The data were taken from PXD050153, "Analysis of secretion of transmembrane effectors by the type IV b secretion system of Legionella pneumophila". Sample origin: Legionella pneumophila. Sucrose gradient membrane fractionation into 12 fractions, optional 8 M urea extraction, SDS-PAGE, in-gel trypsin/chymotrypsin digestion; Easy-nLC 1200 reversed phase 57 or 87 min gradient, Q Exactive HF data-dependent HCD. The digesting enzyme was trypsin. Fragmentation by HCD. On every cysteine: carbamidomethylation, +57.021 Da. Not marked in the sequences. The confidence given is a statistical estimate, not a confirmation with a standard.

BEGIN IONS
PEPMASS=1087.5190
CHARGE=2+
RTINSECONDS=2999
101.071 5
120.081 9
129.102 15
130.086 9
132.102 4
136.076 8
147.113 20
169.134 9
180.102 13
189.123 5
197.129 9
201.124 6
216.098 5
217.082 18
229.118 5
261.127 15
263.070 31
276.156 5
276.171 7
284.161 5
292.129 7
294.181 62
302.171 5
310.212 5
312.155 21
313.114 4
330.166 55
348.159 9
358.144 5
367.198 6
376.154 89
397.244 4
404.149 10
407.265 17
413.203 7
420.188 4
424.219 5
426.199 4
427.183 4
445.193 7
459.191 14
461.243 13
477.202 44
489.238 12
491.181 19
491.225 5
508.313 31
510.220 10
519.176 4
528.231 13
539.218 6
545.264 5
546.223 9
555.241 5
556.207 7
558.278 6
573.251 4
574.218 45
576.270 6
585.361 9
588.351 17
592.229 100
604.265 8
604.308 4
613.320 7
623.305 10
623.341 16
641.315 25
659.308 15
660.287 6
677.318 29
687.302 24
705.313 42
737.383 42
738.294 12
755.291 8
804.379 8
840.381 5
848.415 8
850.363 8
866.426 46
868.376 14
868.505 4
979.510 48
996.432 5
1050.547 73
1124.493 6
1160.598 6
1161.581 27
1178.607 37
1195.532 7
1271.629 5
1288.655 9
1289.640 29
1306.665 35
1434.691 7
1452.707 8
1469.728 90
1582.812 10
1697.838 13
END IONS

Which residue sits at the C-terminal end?
K, that is, lysine.

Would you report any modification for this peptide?
Yes, this peptide has oxidation on M4.

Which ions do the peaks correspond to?
101.071 is Q immonium; 120.081 is F immonium; 129.102 is y1-H2O; 130.086 is y1-NH3; 136.076 is Y immonium; 147.113 is y1; 201.124 is internal DL-CO; 217.082 is b2; 229.118 is internal DL; 261.127 is internal LM(ox); 263.070 is internal M(ox)D; 276.171 is y2-H2O; 292.129 is internal YQ; 294.181 is y2; 302.171 is a3; 312.155 is b3-H2O; 330.166 is b3; 376.154 is internal DLM(ox); 407.265 is y3; 413.203 is b4-CH4SO; 420.188 is internal YQQ; 459.191 is b4-H2O; 477.202 is b4; 489.238 is internal LM(ox)DI; 491.181 is internal DLM(ox)D; 491.225 is internal YQQA; 508.313 is y4; 528.231 is b5-CH4SO; 539.218 is internal M(ox)DIY; 574.218 is b5-H2O; 592.229 is b5; 623.341 is y5; 641.315 is b6-CH4SO; 677.318 is a6; 687.302 is b6-H2O; 705.313 is b6; 737.383 is y6; 804.379 is b7-CH4SO; 840.381 is a7; 848.415 is y7-H2O; 850.363 is b7-H2O; 866.426 is y7; 868.376 is b7; 979.510 is y8; 996.432 is b8; 1050.547 is y9; 1124.493 is b9; 1160.598 is y10-H2O; 1161.581 is y10-NH3; 1178.607 is y10; 1195.532 is b10; 1288.655 is y11-H2O; 1289.640 is y11-NH3; 1306.665 is y11; 1452.707 is y12-NH3; 1469.728 is y12; 1582.812 is y13; 1697.838 is y14

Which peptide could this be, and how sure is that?
1. TDLM(ox)DIYQQALENDTIFK [99%]

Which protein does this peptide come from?
TolC family outer membrane protein (JBK99_12875, A0A378KD96), residues 21 to 38; number of other genes with the same peptide: 4.

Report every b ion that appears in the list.
b2, b3, b4, b5, b6, b7, b8, b9 and b10.